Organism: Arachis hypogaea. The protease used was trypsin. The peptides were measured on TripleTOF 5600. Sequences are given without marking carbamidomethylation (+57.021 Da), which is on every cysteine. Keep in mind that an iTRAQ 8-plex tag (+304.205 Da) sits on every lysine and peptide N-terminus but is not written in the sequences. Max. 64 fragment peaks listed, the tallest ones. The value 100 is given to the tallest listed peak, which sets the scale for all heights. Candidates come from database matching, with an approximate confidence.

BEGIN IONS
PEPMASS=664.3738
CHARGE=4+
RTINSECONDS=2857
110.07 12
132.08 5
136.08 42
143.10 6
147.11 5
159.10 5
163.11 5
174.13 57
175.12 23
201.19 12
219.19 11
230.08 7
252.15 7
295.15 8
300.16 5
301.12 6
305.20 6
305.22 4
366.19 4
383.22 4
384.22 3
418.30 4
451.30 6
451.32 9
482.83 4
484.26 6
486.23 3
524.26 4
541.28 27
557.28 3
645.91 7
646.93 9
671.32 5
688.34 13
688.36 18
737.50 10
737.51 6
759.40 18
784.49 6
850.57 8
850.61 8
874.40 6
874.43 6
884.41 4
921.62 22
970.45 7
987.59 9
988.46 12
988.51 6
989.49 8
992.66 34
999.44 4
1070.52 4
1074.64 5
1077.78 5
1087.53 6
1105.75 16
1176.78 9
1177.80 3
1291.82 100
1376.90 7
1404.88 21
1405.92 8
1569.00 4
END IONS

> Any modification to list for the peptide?
No reportable modification.

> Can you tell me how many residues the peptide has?
A total of 19 residues.

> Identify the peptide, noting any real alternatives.
KLAALADLYVNDAFGTAHR
Confidence: 0.99

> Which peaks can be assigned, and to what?
| m/z | ion |
|---|---|
| 175.12 | y1+ |
| 383.22 | y3+ |
| 484.26 | y4+ |
| 541.28 | y5+ |
| 688.36 | y6+ |
| 759.40 | y7+ |
| 874.43 | y8+ |
| 988.46 | y9+ |
| 1087.53 | y10+ |
| 737.51 | b1+ |
| 850.61 | b2+ |
| 921.62 | b3+ |
| 992.66 | b4+ |
| 1105.75 | b5+ |
| 1176.78 | b6+ |
| 1291.82 | b7+ |
| 1404.88 | b8+ |
| 784.49 | b9++ |
| 295.15 | y2-NH3+ |
| 366.19 | y3-NH3+ |
| 524.26 | y5-NH3+ |
| 671.32 | y6-NH3+ |
| 970.45 | y9-H2O+ |
| 1070.52 | y10-NH3+ |
| 1376.90 | a8+ |
| 301.12 | internal-NDA |
| 110.07 | immonium H |
| 136.08 | immonium Y |